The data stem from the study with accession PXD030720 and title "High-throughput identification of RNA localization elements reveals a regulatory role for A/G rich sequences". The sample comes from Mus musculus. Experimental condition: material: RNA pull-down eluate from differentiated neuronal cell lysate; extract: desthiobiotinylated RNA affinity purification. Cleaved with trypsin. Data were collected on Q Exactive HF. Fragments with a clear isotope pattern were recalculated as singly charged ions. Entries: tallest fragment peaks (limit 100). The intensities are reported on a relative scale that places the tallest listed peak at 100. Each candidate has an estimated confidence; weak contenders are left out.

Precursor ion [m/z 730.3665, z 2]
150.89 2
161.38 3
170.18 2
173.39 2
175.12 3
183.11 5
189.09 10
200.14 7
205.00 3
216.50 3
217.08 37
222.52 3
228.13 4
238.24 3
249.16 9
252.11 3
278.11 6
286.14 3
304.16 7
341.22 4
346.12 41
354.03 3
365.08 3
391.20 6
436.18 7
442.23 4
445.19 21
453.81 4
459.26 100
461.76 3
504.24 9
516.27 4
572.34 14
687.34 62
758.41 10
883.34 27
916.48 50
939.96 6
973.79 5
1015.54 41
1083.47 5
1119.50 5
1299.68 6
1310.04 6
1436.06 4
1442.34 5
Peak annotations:
459.26,y4
572.34,y5 +I
758.41,y7 +AD
916.48,y9 +SA
1015.54,y10 +V
217.08,b2 +SE
346.12,b3 +E
445.19,b4 +V
442.23,y4-NH3
189.09,a2
Ranking:
#1 SEEVVSAADIPNTK - 99%
Precursor error: -1.2 ppm
Intensity explained: 57%
Measured neutral mass: 1458.718 Da
Order taken from the database: S1-E2, S6-A7, A8-D9, P11-K14